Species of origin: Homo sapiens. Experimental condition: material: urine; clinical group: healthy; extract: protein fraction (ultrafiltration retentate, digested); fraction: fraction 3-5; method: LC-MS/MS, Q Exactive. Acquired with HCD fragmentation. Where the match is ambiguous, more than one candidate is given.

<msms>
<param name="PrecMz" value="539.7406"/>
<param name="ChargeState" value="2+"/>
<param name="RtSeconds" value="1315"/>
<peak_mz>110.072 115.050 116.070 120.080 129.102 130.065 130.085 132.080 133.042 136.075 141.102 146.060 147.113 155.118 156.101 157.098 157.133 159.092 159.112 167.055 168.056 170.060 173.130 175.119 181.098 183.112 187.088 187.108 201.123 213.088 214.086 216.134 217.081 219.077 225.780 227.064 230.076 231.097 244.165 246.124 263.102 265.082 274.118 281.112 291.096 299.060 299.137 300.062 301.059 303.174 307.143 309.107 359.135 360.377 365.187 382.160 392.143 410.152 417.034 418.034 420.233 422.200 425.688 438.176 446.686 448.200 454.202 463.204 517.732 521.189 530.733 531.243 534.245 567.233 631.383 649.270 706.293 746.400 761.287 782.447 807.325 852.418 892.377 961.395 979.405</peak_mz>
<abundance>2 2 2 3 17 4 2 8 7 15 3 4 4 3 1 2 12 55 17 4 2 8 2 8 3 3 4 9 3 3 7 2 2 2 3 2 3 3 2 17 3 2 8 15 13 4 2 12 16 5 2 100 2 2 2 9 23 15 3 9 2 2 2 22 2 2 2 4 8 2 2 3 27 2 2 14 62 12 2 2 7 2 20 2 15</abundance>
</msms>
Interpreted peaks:
175.119: y1 +R
303.174: y3 +GA
463.204: y4 +C[Carbamidomethyl]
534.245: y5 +A
649.270: y6 +D
706.293: y7 +G
892.377: y8 +W
446.686: y8 2+
979.405: y9 +S
187.108: b2 +VS
438.176: y8-NH3 2+
961.395: y9-H2O
159.112: a2
530.733: prec-H2O 2+
359.135: WGD internal
133.042: C(cam) immonium
159.092: W immonium
Match: VSWGDAC[Carbamidomethyl]GAR
Reliability: firm
Modifications: carbamidomethylation on C7
Chemical formula: C44H67N15O15S
Error: +0.4 ppm
Intensity explained: 38%
Bonds covered: 8 of 9
Protein's organism: Homo sapiens
Order not shown by the fragments: G8-A9